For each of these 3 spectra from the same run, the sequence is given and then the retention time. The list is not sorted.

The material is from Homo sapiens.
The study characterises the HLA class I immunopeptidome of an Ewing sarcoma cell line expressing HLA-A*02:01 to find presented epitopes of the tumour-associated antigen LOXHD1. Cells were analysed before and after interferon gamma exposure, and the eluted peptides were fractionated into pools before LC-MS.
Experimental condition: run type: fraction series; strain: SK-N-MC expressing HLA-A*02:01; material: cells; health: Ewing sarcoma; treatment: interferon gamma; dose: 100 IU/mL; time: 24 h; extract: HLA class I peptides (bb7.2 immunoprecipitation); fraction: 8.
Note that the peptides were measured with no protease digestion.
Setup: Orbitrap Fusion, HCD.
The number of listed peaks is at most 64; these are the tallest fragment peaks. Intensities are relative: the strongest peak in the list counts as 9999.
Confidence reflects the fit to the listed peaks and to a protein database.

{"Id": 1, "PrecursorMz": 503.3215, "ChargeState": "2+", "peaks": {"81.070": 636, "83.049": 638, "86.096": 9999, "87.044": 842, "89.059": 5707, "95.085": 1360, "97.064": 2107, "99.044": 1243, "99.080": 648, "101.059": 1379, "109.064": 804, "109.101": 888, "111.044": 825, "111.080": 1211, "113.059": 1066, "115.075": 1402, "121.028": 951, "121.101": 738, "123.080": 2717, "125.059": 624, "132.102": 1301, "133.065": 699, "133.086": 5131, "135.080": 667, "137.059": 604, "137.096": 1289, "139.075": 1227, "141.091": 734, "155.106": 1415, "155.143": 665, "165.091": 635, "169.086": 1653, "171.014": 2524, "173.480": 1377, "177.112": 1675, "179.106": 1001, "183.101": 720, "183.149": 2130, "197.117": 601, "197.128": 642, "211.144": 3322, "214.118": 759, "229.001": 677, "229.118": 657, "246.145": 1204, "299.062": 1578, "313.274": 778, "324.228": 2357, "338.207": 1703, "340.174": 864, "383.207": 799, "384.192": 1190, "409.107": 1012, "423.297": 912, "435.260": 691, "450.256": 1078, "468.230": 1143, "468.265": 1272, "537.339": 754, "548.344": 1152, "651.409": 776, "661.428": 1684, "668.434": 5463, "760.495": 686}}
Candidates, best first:
- [-17.0265]-QLLPLIVNL, probability 99%
Peaks accounted for: 86.096 imm L/I; 132.102 y1; 197.128 a2; 229.118 y2-NH3; 246.145 y2; 324.228 internal LLP; 338.207 b3; 423.297 internal PLIV; 435.260 b4; 537.339 internal PLIVN; 548.344 b5; 651.409 y6-NH3; 661.428 b6; 668.434 y6; 760.495 b7
RT: 113.3 min

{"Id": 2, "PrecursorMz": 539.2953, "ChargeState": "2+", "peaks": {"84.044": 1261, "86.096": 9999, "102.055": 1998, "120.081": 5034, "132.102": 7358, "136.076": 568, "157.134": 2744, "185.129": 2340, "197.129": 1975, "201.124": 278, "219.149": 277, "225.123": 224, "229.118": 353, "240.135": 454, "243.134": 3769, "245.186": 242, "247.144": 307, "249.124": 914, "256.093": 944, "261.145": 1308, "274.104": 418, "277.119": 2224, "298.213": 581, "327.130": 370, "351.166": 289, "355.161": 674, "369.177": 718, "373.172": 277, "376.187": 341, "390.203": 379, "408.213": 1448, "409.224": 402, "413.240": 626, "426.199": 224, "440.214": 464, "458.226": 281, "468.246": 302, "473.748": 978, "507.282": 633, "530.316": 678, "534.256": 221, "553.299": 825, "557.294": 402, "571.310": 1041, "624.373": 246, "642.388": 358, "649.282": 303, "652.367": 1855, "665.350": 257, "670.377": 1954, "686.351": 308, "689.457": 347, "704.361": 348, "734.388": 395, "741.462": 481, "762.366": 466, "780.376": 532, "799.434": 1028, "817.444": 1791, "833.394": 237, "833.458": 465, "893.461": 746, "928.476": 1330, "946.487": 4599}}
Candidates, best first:
- ALLDGTVFEI, probability 99%
Peaks accounted for: 84.044 imm E-H2O; 86.096 imm L/I; 102.055 imm E; 120.081 imm F; 132.102 y1; 157.134 a2; 185.129 b2; 201.124 internal TV; 219.149 internal VF-CO; 229.118 internal LD; 243.134 y2-H2O; 247.144 internal VF; 249.124 internal FE-CO; 256.093 internal DGT-H2O; 261.145 y2; 274.104 internal DGT; 277.119 internal FE; 298.213 b3; 373.172 internal DGTV; 376.187 internal VFE; 390.203 y3-H2O; 408.213 y3; 413.240 b4; 507.282 y4; 553.299 b6-H2O; 571.310 b6; 652.367 b7-H2O; 665.350 y6; 670.377 b7; 762.366 y7-H2O; 780.376 y7; 799.434 b8-H2O; 817.444 b8; 893.461 y8; 928.476 b9-H2O; 946.487 b9
RT: 110.6 min

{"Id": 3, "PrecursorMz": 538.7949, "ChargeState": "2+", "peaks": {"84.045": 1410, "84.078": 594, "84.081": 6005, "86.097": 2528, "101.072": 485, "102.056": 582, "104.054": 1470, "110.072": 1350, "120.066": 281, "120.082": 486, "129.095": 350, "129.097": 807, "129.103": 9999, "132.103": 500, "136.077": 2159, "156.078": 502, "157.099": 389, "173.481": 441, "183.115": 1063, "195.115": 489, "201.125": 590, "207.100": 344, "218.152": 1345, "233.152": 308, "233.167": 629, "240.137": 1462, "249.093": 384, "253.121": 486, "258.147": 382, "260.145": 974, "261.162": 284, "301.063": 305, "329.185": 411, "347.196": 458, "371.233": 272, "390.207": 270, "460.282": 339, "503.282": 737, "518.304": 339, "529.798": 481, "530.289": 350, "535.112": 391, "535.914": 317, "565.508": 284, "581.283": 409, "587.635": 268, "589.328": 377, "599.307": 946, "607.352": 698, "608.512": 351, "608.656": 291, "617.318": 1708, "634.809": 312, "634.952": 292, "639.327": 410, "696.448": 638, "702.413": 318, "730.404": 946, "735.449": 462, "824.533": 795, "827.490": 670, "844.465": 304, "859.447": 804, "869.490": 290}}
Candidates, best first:
- [-17.0265]-QVMKFIEKA, probability 99%
Peaks accounted for: 84.045 a1; 84.081 imm K-NH3; 86.097 imm L/I; 101.072 imm Q; 102.056 imm E; 104.054 imm M; 120.082 imm F; 183.115 a2; 201.125 y2-NH3; 218.152 y2; 329.185 y3-H2O; 347.196 y3; 371.233 internal IEK; 390.207 internal FIE; 460.282 y4; 518.304 internal KFIE; 529.798 p-H2O 2+; 530.289 p-NH3 2+; 589.328 a5; 599.307 b5-H2O; 607.352 y5; 617.318 b5; 702.413 a6; 730.404 b6; 735.449 y6; 859.447 b7
RT: 70.9 min